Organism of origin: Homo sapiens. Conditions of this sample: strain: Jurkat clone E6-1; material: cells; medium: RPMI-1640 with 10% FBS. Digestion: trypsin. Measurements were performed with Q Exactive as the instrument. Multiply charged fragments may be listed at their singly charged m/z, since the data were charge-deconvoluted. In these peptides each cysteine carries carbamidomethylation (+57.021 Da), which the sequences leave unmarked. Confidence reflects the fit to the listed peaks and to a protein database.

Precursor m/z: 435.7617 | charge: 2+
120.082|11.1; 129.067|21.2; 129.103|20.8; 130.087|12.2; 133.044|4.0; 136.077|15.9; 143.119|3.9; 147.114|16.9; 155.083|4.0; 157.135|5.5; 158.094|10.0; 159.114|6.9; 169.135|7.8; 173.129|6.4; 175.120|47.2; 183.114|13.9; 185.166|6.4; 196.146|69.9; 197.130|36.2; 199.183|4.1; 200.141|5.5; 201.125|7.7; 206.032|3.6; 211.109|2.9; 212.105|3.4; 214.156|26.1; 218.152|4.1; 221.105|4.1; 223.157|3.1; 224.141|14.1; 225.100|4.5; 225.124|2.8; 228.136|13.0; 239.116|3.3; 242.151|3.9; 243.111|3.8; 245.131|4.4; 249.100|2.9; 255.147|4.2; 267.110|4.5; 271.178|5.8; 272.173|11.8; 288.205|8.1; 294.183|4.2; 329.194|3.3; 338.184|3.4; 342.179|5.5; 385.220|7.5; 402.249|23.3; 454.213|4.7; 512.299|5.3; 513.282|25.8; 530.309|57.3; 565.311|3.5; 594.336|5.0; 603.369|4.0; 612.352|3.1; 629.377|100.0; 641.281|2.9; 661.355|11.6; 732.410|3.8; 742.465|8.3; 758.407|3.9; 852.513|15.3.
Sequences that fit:
- QLLNNLR (firm)
Calculated monoisotopic mass: 869.5083 Da
Precursor mass error: +0.6 ppm
Explained intensity: 35%
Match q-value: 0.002
Taxon: Homo sapiens
Measured neutral mass: 869.509 Da
Peptide ends: one end was not made by the enzyme
Residues the ladder does not order: L3-N4
Assignments:
158.09,y1-NH3
175.12,y1
214.16,a2
224.14,b2-H2O
225.12,b2-NH3
242.15,b2
271.18,y2-NH3
288.21,y2
342.18,internal LNN
385.22,y3-NH3
402.25,y3
565.31,b5-H2O
612.35,y5-NH3
629.38,y5
742.47,y6